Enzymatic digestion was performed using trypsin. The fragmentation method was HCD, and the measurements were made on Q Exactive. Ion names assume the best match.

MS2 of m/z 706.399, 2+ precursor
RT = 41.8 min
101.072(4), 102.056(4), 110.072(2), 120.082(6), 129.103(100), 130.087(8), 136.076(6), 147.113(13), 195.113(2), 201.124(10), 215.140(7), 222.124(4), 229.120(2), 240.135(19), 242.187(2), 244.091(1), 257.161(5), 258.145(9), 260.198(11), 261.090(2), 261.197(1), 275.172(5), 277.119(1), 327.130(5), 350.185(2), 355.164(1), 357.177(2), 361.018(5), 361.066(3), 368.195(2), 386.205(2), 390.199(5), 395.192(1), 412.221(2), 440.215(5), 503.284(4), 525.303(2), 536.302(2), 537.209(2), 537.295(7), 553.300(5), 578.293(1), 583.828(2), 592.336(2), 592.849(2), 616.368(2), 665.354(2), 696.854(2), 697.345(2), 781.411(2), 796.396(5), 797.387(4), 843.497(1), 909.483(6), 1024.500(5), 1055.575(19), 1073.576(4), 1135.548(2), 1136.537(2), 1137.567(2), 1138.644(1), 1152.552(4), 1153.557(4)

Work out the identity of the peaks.
- y1+ +K, 147.113
- y2+ +Q, 275.172
- y3+ +D, 390.199
- y4+ +I, 503.284
- y5+ +L, 616.368
- y7+ +NL, 843.497
- y9+ +PD, 1055.575
- y10++ +K, 592.336
- b2+ +DI, 229.120
- y1-H2O+, 129.103
- y1-NH3+, 130.087
- y2-H2O+, 257.161
- y2-NH3+, 258.145
- y10-NH3++, 583.828
- a2+, 201.124
- int. PDN, 327.130
- int. IDQ, 357.177
- int. PDNL, 440.215
- int. PDNLL, 553.300
- imm(Q), 101.072

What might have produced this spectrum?
DIKPDNLLIDQK, high, 99%
Probable co-eluting peptide: EKQDLMEFEIK, 2+, precursor 705.36. Ions: y2+ 260.198, b3+ 386.205, y5+ 665.354, y6+ 796.396, y7+ 909.483, y8+ 1024.500